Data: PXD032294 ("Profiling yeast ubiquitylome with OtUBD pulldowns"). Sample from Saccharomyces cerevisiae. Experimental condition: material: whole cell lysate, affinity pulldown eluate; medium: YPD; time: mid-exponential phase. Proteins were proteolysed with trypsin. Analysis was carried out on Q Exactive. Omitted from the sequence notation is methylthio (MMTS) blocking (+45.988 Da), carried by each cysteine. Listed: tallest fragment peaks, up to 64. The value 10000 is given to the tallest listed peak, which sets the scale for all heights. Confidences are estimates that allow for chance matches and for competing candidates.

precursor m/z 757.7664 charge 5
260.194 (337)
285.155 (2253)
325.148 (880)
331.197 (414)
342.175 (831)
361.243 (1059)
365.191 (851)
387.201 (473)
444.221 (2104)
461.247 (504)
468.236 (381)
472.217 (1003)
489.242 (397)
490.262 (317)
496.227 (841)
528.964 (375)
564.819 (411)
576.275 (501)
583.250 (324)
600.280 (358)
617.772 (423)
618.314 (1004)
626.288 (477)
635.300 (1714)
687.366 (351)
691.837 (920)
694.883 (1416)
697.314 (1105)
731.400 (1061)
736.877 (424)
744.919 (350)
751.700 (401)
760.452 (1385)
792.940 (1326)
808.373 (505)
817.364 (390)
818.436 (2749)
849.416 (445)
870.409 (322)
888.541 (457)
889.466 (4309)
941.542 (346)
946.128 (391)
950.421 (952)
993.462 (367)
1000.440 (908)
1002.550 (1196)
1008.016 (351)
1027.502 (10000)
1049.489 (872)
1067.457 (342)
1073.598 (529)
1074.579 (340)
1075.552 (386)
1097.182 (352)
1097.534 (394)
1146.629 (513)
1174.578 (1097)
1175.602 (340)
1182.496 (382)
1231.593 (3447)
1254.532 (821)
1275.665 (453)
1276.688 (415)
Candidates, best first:
  MLNHPSQGSDDAQDEKQGDFPVIEEEKTQAVTLK (high)
Modified residues: none | Molecular formula: C160H254N44O60S | Share of listed intensity explained: 18% | Cleavages seen: 12 of 33 | From protein: Peptide transporter PTR2 (PTR2, P32901) | Residues: 1-34 | Protein's organism: Saccharomyces cerevisiae | Stretches of unproven order: M1-H4, P5-Q7, G8-D10, A12-F20, P21-V22, T28-V31, L33-K34
Labelled peaks:
y2: 260.194
y3: 361.243
a4: 468.236
b4: 496.227
y14+++: 528.964
y10-H2O++: 564.819
y12++: 694.883
y7: 760.452
y14++: 792.940
b7: 808.373
y8: 888.541
y18-NH3++: 1008.016
b10: 1067.457
y30+++: 1097.182
y10: 1146.629
b11: 1182.496
y11: 1275.665